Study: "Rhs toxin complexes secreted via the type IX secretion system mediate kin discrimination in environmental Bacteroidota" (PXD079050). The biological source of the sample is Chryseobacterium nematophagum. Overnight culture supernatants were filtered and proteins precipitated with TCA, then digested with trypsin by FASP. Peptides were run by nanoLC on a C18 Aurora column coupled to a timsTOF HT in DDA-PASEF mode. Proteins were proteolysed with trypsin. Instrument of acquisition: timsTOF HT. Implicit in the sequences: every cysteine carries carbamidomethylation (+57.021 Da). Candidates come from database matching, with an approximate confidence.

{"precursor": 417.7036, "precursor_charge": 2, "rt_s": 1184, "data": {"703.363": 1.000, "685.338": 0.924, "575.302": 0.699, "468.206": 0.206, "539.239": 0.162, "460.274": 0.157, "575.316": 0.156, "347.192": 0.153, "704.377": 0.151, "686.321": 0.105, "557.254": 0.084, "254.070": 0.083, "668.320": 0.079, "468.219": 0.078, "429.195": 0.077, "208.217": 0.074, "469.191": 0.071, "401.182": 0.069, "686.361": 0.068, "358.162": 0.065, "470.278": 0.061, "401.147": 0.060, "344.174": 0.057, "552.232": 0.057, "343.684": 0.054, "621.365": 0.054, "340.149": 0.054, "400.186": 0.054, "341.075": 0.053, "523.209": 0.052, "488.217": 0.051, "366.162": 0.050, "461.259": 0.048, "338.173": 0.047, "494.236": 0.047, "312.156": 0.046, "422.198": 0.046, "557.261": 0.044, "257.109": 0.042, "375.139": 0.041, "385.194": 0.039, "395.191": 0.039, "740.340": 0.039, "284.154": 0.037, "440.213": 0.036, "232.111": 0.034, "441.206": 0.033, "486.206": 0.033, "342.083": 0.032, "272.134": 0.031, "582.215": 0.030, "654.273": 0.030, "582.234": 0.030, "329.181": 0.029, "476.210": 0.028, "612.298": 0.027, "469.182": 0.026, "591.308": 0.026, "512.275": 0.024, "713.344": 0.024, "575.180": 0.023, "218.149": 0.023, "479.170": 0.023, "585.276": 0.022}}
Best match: MENIEAK [90%]
Molecular formula: C34H59N9O13S
Calculated mass: 833.3953 Da
Share of listed intensity explained: 38%
Bond coverage: 4 of 6
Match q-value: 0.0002
Organism: Chryseobacterium nematophagum
Neutral mass: 833.393 Da
Order taken from the database: E2-N3, A6-K7
Annotation:
| m/z | ion |
|---|---|
| 218.149 | y2 |
| 329.181 | y3-18 |
| 347.192 | y3 |
| 375.139 | b3 |
| 460.274 | y4 |
| 488.217 | b4 |
| 685.338 | y6-18 |
| 703.363 | y6 |